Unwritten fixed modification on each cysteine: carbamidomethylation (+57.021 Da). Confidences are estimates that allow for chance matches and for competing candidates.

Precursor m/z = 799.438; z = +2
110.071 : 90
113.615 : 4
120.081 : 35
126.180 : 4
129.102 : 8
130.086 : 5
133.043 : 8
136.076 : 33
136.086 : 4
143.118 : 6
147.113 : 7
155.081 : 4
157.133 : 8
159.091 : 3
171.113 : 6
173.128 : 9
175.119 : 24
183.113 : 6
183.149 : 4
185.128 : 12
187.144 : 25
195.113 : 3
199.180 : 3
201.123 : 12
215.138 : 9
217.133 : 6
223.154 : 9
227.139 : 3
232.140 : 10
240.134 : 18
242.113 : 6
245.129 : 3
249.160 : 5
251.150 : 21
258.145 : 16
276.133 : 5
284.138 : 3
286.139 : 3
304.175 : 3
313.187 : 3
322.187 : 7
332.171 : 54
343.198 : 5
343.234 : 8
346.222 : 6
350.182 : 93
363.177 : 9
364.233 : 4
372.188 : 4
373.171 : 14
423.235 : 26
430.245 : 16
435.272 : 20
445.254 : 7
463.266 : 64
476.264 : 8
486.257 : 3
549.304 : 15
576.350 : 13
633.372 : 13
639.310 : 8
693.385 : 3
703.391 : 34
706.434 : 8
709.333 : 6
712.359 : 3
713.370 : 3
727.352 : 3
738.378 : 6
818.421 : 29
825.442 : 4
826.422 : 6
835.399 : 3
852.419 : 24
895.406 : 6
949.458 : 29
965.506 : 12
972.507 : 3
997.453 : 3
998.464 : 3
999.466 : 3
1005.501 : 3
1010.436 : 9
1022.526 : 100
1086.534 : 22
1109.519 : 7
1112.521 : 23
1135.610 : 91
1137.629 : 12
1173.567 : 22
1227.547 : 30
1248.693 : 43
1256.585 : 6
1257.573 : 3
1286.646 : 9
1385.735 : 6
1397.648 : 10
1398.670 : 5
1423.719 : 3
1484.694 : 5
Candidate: [+26.0157]-VSHLLGINVTDFTR (0.85) / anything else (0.15)
Explained intensity: 57%
Cleavages seen: 10 of 13
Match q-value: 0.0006
Source protein: Myosin-9 (Myh9, Q8VDD5)
Protein positions: 374-387
Protein's organism: Mus musculus
Observed mass: 1596.861 Da
Explained peaks:
ion	m/z
Imm-H	110.071
Imm-F	120.081
internal LG-CO	143.118
internal LG	171.113
internal VT-CO	173.128
y1	175.119
internal VT-H2O	183.113
a2	185.128
b2-H2O	195.113
internal VT	201.123
internal HL-CO	223.154
internal HL	251.150
a3	322.187
b3-H2O	332.171
b3	350.182
internal HLL	364.233
y3	423.235
a4	435.272
b4-H2O	445.254
b4	463.266
b5	576.350
b6	633.372
y5	639.310
y12++	693.385
y6	738.378
y7-NH3	835.399
y7	852.419
y8	965.506
y9-NH3	1005.501
y9	1022.526
y10	1135.610
y11	1248.693

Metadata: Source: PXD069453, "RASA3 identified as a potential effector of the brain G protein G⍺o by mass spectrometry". Derived from Mus musculus. Recorded for this sample: material: whole brain lysate immunoprecipitate; treatment: anti-Gαo IP, GTPγS; dose: 100 µM nucleotide; extract: gel plug in-gel tryptic digest. The protein sample was treated with trypsin for digestion. Instrument: Q Exactive Plus; fragmentation: HCD.